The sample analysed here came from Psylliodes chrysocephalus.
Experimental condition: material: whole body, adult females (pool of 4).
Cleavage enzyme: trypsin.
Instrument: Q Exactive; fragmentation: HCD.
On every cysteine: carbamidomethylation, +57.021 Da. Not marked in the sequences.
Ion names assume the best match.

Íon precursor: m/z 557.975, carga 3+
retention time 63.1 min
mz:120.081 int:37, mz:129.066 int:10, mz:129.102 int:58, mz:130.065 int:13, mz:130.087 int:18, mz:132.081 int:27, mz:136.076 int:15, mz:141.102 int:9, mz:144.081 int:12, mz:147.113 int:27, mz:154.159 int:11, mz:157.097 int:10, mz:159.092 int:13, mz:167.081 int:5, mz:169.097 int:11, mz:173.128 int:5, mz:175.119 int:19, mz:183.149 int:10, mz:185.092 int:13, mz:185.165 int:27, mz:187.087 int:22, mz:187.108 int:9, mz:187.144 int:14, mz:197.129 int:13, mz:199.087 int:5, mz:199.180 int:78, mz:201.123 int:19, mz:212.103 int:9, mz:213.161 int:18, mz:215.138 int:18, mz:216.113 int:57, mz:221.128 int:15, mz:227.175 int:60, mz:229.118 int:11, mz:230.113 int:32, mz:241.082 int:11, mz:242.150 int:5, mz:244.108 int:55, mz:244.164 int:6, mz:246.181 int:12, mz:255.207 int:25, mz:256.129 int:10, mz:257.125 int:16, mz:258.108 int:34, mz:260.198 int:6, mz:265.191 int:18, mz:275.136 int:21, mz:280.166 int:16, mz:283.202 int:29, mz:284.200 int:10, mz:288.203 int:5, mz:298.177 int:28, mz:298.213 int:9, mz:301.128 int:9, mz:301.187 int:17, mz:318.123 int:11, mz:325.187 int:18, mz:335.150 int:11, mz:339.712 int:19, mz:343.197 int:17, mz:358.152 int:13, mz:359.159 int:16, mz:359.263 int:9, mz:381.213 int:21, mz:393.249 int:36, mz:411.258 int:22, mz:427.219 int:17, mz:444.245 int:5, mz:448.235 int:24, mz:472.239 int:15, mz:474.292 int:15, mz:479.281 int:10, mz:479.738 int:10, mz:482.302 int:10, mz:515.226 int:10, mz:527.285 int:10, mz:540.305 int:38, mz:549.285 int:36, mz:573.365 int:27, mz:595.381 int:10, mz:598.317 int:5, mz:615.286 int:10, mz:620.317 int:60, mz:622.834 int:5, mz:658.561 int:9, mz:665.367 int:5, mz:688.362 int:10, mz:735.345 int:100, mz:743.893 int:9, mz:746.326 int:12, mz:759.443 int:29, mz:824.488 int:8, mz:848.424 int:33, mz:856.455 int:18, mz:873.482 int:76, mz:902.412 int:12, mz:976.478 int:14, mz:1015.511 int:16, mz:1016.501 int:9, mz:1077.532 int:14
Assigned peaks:
- y1 +R, 175.119
- y2 +C, 335.150
- y3 +L, 448.235
- y4 +T, 549.285
- y5 +A, 620.317
- y6 +D, 735.345
- y7 +I, 848.424
- y8 +Q, 976.478
- y9 +T, 1077.532
- b2 +II, 227.175
- b3 +A, 298.213
- b5 +PS, 482.302
- b6 +L, 595.381
- b8 +TQ, 824.488
- y2-NH3, 318.123
- y8-H2O++, 479.738
- a2, 199.180
- int(APS), 256.129
- int(PSL-H2O), 280.166
- int(PSL), 298.177
- int(LTQ-H2O), 325.187
- int(LTQ), 343.197
- int(PSLTQ), 527.285
Peptide: IIAPSLTQIDATLCR
Certainty: very strong, 99%
Also possible: -
Theoretical neutral mass: 1670.9025 Da
Intensity explained: 31%
Bonds covered: 12 of 14
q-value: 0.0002
Taxon: Psylliodes chrysocephalus
Likely co-fragmented peptide: GWNWVDIVK [z=2] - y1 147.113, b2 244.108, y2 246.181, b3 358.152, y3 359.263, y4 474.292, y6 759.443, y7 873.482